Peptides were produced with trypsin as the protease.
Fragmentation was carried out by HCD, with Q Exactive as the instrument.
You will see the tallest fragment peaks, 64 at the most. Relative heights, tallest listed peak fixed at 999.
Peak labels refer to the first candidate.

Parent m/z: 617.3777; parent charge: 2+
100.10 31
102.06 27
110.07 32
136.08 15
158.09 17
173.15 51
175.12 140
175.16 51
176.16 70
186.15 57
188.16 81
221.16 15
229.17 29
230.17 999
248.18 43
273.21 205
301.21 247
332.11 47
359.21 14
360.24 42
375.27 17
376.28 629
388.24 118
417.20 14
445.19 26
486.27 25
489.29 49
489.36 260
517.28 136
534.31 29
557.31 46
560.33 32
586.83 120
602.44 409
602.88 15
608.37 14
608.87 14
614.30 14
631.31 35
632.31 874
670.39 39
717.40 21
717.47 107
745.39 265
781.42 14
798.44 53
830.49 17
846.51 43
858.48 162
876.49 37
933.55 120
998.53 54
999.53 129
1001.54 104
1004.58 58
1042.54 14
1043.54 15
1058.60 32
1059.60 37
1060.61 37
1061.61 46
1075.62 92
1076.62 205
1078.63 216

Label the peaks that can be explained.
376.28 -> y1 | 489.36 -> y2 | 602.44 -> y3 | 717.47 -> y4 | 846.51 -> y5 | 933.55 -> y6 | 301.21 -> b1 | 388.24 -> b2 | 517.28 -> b3 | 632.31 -> b4 | 745.39 -> b5 | 858.48 -> b6 | 614.30 -> b4-H2O | 273.21 -> a1 | 360.24 -> a2 | 489.29 -> a3 | 717.40 -> a5 | 830.49 -> a6 | 608.37 -> prec-H2O(2+) | 332.11 -> internal-SED | 445.19 -> internal-SEDL | 102.06 -> immonium E | 230.17 -> cleaved tag | 608.87 -> prec-H2O(2+) isotope

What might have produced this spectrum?
  (+229.16)-ASEDLLK(+229.16) (prob. 0.90)
  (+229.16)-ASEDIIK(+229.16) (prob. 0.05)

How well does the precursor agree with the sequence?
Since the calculated m/z is 617.3764, the error works out to +2.1 ppm.

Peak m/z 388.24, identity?
m/z 388.24: b2, the first 2 residues (AS), charge 1+.

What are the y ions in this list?
y1, y2, y3, y4, y5 and y6.